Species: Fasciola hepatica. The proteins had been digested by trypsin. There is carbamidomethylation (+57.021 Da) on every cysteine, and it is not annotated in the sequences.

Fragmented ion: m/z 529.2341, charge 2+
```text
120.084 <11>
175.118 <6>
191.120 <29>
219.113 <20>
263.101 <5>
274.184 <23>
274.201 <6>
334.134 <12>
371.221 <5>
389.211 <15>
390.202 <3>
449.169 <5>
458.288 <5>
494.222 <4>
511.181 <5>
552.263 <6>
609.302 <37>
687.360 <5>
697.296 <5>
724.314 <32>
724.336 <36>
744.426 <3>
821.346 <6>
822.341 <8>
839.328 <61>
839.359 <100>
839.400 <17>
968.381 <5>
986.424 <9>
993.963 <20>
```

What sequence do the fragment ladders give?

Precursor record: m/z 529.2341 | charge 2+ | neutral mass 1056.454 Da.

y ladder (C-terminus first), start = water + proton (19.018):
y1 175.118: +156.100 = R
y2 274.184: +99.066 = V
y3 389.211: +115.027 = D
y5 609.302: +220.091 = possibly G + Y (order not shown)
y6 724.336: +115.034 = D
y7 839.359: +115.023 = D
y8 986.424: +147.065 = F
From the last y ion to the whole peptide (MH+): 71.04 = A

b series (read from the N-terminus; start 1.007, a proton):
b2 219.113: +218.106 = possibly A + F (order not shown)
b3 334.134: +115.021 = D
b4 449.169: +115.035 = D

What the steps support is AFDD<220.091>DVR; they leave the rest open.

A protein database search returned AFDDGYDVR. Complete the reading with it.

220.091 = GY (calculated 220.085)
Whole peptide: calculated 1056.451 Da, measured 1056.454.

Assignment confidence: 0.99
Peak annotations:
* 839.359 = y7
* 609.302 = y5
* 724.336 = y6
* 191.120 = a2
* 274.184 = y2
* 219.113 = b2
* 389.211 = y3
* 334.134 = b3
* 986.424 = y8
* 822.341 = y7-NH3
* 175.118 = y1
* 821.346 = y7-H2O
* 263.101 = int FD
* 449.169 = b4